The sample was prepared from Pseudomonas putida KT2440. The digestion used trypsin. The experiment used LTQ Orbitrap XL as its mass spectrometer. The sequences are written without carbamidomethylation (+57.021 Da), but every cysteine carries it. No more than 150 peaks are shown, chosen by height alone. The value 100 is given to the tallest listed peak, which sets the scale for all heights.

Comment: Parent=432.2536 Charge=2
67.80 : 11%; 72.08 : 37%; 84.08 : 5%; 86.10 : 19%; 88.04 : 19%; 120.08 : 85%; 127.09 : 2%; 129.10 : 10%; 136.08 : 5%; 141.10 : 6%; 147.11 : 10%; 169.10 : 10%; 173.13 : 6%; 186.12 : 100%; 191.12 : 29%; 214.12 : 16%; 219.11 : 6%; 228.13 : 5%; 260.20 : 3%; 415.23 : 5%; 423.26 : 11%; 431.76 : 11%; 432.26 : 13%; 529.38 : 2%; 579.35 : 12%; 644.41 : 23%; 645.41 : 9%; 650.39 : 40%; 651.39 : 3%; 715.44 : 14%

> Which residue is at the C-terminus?
K, lysine.

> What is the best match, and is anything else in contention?
* NVAGVYLK: 99%

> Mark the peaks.
V immonium 72.08, K-NH3 immonium 84.08, L/I immonium 86.10, y1-H2O+ 129.10, Y immonium 136.08, y1+ 147.11, a2+ 186.12, b2+ 214.12, VAG internal 228.13, y2+ 260.20, y3+ 423.26, y5+ 579.35, y6+ 650.39, y6+ iso1 651.39

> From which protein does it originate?
Uncharacterized protein (PP_5467, A0A140FW16), residues 121 to 128.

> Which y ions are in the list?
y1, y2, y3, y5 and y6.

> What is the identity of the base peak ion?
You are looking at a2+ at m/z 186.12, which corresponds to the first 2 residues (NV), charge 1+, minus CO.

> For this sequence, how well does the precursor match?
From the calculated m/z, 432.2529, an error of +1.6 ppm follows.